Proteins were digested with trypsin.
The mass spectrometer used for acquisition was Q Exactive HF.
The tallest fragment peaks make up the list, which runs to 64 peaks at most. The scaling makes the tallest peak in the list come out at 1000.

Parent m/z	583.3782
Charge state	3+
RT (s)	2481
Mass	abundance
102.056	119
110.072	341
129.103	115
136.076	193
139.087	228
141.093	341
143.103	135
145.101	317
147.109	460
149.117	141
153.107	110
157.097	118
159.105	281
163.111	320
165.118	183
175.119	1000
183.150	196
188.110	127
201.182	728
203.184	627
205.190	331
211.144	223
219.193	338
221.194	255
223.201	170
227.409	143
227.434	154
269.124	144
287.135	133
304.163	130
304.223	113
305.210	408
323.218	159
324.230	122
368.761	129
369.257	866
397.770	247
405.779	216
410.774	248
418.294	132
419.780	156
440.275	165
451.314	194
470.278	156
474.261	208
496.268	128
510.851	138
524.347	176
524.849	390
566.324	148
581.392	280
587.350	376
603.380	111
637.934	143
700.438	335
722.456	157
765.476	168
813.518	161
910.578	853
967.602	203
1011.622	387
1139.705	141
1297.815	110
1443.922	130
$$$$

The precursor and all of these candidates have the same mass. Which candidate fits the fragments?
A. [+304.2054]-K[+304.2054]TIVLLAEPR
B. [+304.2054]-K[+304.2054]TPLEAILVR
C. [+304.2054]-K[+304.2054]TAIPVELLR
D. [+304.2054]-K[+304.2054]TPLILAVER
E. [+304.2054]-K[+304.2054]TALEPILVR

D

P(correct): 0.99
Marked peaks:
y1: 175.12
b1++: 369.26
y8: 910.58
intact tag: 305.21
b4++: 524.85
y9: 1011.62
y5: 587.35
y6: 700.44
b5++: 581.39
b2-H2O++: 410.77
y4: 474.26
y7: 813.52
b2++: 419.78
b6++: 637.93
y2-NH3: 287.14
y2: 304.16
internal PLI: 324.23
immonium E: 102.06